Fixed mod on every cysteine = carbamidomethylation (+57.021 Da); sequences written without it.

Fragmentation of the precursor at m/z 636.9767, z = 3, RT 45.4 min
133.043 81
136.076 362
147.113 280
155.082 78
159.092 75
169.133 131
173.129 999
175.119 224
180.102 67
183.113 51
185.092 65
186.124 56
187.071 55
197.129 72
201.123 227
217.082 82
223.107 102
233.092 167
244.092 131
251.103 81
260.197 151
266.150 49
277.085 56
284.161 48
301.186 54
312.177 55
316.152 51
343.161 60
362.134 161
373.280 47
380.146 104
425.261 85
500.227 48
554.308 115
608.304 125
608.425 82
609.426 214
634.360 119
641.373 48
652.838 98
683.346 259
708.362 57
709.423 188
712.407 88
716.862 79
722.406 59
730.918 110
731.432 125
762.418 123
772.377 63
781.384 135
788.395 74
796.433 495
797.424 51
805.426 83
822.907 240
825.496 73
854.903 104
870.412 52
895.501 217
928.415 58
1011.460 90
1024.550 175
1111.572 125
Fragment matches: 147.113 y1 +K, 260.197 y2 +L, 373.280 y3 +L, 634.360 y5 +TC, 652.838 y11²⁺, 716.862 y12²⁺ +Q, 781.384 y13²⁺ +E, 854.903 y14²⁺ +M(ox), 201.123 b2 +SL, 772.377 y13-H2O²⁺, 822.907 y14-CH4SO²⁺, 183.113 b2-H2O, 284.161 b3-CH4SO, 173.129 a2, 133.043 imm(C(cam))
Leading candidate: SLM(ox)EQGLRDNDTCLLK - high, 99%
Calculated mass: 1907.9081 Da | Precursor error: +0.1 ppm | Bond coverage: 8 of 15 | Order not fixed by the main ion series: S1-L2, G6-D11, T12-C13

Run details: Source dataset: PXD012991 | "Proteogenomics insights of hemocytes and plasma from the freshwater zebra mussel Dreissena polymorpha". Source organism: Dreissena polymorpha. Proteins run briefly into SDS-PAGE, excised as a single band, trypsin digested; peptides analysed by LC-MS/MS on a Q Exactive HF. Protease: trypsin.